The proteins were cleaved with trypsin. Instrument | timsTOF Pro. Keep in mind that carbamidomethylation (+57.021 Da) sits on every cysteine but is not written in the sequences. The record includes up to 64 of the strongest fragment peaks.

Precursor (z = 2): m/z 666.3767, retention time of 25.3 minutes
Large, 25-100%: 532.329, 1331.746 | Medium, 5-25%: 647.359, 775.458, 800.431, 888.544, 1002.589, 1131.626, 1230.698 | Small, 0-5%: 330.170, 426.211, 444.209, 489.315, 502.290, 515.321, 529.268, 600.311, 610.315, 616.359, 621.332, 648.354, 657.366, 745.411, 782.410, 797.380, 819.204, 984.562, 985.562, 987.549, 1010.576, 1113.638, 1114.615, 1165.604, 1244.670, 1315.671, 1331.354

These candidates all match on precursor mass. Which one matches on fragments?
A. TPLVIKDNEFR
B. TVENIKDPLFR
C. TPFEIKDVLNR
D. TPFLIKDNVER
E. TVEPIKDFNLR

B, which is TVENIKDPLFR. Tally of matched b and y ions: 1 for A, 9 for B, 1 for C, 1 for D and 4 for E.

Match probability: 99%
Annotated peaks: 330.17 [b3+]; 426.21 [b4-H2O+]; 444.21 [b4+]; 532.33 [y4+]; 647.36 [y5+]; 657.37 [precursor-H2O++]; 775.46 [y6+]; 782.41 [b7-H2O+]; 800.43 [b7+]; 888.54 [y7+]; 984.56 [y8-H2O+]; 985.56 [y8-NH3+]; 1002.59 [y8+]; 1010.58 [b9+]; 1113.64 [y9-H2O+]; 1114.62 [y9-NH3+]; 1131.63 [y9+]; 1230.70 [y10+]; 1331.75 [precursor+]